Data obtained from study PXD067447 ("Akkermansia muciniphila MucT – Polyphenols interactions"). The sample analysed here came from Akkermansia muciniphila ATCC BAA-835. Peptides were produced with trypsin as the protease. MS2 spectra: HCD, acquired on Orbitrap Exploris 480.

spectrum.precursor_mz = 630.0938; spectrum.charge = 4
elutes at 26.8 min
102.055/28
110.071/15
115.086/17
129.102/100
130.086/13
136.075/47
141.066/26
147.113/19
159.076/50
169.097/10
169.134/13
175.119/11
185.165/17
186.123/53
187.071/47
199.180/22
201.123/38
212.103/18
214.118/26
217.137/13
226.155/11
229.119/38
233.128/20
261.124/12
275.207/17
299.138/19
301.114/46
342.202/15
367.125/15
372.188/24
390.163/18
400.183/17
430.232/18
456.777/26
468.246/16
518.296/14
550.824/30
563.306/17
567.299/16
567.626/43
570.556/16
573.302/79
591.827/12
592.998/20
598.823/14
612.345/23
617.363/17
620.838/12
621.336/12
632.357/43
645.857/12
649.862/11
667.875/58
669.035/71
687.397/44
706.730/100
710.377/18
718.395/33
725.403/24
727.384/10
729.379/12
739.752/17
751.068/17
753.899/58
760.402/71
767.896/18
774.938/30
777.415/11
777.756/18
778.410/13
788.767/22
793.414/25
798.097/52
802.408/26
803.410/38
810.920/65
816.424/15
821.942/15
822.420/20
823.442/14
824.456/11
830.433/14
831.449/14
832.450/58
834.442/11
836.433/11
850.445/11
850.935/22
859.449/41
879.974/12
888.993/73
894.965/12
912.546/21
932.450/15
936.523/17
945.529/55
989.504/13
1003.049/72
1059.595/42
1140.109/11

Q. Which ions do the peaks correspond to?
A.
m/z 102.055: Imm-E
m/z 110.071: Imm-H
m/z 129.102: y1-H2O
m/z 130.086: y1-NH3
m/z 147.113: y1
m/z 159.076: a2
m/z 187.071: b2
m/z 261.124: y2-NH3
m/z 301.114: b3
m/z 342.202: int IDI
m/z 372.188: a4
m/z 400.183: b4
m/z 456.777: y8^2+
m/z 592.998: y15^3+
m/z 649.862: y11^2+
m/z 669.035: y17^3+
m/z 687.397: y6
m/z 706.730: y18^3+
m/z 718.395: y12^2+
m/z 739.752: y19^3+
m/z 774.938: y13^2+
m/z 803.410: b14^2+
m/z 823.442: y14-H2O^2+
m/z 832.450: y14^2+
m/z 888.993: y15^2+
m/z 912.546: y8
m/z 936.523: y16-H2O^2+
m/z 945.529: y16^2+
m/z 1003.049: y17^2+
m/z 1059.595: y18^2+

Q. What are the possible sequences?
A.
  GENVIDILDLHEKEPKPVRGMK (confident)

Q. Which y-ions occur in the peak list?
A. y1, y6, y8, y11, y12, y13, y14, y15, y16, y17, y18 and y19.

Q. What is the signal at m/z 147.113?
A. The annotation at m/z 147.113 is y1, which stands for the last residue (K), charge 1+.